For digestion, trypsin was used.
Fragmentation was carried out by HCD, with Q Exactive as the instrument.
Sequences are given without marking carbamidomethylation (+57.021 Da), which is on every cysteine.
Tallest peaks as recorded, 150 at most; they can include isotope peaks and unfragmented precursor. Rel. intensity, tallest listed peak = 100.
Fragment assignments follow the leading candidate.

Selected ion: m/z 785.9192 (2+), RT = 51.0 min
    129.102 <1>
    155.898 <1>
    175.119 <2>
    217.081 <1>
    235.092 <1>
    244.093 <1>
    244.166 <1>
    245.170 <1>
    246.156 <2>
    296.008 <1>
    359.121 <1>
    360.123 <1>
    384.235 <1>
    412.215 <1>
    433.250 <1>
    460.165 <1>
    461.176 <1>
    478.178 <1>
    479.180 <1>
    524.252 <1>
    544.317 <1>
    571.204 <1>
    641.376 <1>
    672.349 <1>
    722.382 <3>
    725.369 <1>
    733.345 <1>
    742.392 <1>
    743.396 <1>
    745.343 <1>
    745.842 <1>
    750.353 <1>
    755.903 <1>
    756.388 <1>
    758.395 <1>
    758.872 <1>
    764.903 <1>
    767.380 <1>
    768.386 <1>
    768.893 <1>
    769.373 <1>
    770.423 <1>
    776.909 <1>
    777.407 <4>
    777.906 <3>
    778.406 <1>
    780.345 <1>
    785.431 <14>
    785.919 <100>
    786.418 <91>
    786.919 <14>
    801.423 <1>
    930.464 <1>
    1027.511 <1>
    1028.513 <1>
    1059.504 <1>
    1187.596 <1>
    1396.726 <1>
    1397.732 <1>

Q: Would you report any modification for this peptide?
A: None.

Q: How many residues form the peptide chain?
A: Residue count: 12.

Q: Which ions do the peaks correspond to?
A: 175.119 -> y1, 384.235 -> b3, 544.317 -> y4, 641.376 -> b5, 672.349 -> y10++, 770.423 -> b6, 776.909 -> prec-H2O++, 777.407 -> prec-NH3++, 777.906 -> prec-NH3++ 13C, 778.406 -> prec-NH3++ 13C2, 785.919 -> prec++, 786.418 -> prec++ 13C, 786.919 -> prec++ 13C2, 801.423 -> y6, 930.464 -> y7, 1027.511 -> b8, 1028.513 -> b8 13C, 1059.504 -> y8, 1187.596 -> y9, 1396.726 -> b11, 1397.732 -> b11 13C

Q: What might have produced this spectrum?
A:
- INRKEEQEQLQR (very strong)

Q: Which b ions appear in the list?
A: b3, b5, b6, b8 and b11.